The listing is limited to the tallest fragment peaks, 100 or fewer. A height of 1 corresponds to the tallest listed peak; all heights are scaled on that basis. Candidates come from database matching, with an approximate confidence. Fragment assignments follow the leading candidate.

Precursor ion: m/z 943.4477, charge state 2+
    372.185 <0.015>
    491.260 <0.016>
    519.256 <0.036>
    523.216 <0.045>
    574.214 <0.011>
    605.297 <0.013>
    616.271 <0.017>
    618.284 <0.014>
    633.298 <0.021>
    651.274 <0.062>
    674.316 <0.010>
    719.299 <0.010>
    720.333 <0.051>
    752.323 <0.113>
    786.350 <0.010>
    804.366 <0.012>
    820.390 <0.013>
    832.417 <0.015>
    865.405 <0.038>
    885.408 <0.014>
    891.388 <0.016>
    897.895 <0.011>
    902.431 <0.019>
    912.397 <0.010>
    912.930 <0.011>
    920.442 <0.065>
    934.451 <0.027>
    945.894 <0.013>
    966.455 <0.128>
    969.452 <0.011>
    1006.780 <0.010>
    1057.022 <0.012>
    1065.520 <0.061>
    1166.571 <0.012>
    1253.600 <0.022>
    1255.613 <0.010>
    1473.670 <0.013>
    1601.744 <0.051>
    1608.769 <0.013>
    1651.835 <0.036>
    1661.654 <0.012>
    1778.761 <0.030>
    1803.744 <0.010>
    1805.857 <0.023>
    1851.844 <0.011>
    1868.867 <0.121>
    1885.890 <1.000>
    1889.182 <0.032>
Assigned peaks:
- y4+, 523.22
- y5+ +Q, 651.27
- y6+ +T, 752.32
- y7+ +L, 865.41
- y8+ +T, 966.46
- y9+ +V, 1065.52
- y10+ +T, 1166.57
- y11+ +S, 1253.60
- y14+ +SFN, 1601.74
- b5+, 372.19
- b6+ +F, 519.26
- b7+ +N, 633.30
- b8+ +S, 720.33
- b10+ +TV, 920.44
- b7-NH3+, 616.27
- b10-H2O+, 902.43
- a6+, 491.26
- prec-H2O++, 934.45
- prec+, 1885.89
Likeliest peptide: GGGISFNSTVTLTQC(+57.02)SEK
Est. probability: 0.99
Alternatives: none in contention
Theoretical neutral mass: 1884.8887 Da | Precursor mass error: -4.2 ppm | Matched intensity: 77% | Cleavages seen: 11 of 17 | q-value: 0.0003 | Species: Mus musculus | Order taken from the database: G1-I4, C15-K18

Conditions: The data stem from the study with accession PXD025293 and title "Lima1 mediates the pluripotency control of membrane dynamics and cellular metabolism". Taxonomy: Mus musculus. The sample: treatment: proximity-dependent biotinylation of Lima1 interactors; extract: anti-biotin antibody enrichment of biotinylated peptides. The digestion used trypsin. The peptides were measured on timsTOF Pro. The peak lists were processed by MaxQuant, which moves fragments of known charge to their 1+ m/z.